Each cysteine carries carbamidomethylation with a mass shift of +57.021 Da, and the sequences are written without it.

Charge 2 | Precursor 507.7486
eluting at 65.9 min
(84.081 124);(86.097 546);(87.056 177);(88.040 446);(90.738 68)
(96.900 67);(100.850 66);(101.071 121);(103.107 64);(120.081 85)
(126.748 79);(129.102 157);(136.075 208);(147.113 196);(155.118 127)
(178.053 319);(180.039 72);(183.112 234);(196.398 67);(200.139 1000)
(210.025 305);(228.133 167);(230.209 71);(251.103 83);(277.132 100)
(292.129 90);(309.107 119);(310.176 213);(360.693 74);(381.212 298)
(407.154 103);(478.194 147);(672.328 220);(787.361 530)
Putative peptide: NLDYQAYK [99%]
Mods: none | Share of listed intensity explained: 70% | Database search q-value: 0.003 | Measured neutral mass: 1013.483 Da | Termini: one end was not made by the enzyme | Residues whose order the peaks leave open: N1-L2, Y4-Q5
Marked peaks:
(84.081 124) Imm-K-NH3;(86.097 546) Imm-L/I;(87.056 177) a1;(88.040 446) Imm-D;(90.738 68) none
(96.900 67) none;(100.850 66) none;(101.071 121) Imm-Q;(103.107 64) none;(120.081 85) none
(126.748 79) none;(129.102 157) y1-H2O;(136.075 208) Imm-Y;(147.113 196) y1;(155.118 127) none
(178.053 319) none;(180.039 72) none;(183.112 234) none;(196.398 67) none;(200.139 1000) a2
(210.025 305) none;(228.133 167) b2;(230.209 71) none;(251.103 83) none;(277.132 100) none
(292.129 90) internal-YQ;(309.107 119) none;(310.176 213) y2;(360.693 74) none;(381.212 298) y3
(407.154 103) internal-DYQ;(478.194 147) internal-DYQA;(672.328 220) y5;(787.361 530) y6

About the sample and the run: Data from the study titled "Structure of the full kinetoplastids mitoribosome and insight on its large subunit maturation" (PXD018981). Species in the dataset: Leishmania tarentolae and Trypanosoma cruzi cruzi. The proteins were cleaved with trypsin. What were the spectra measured on? Q Exactive.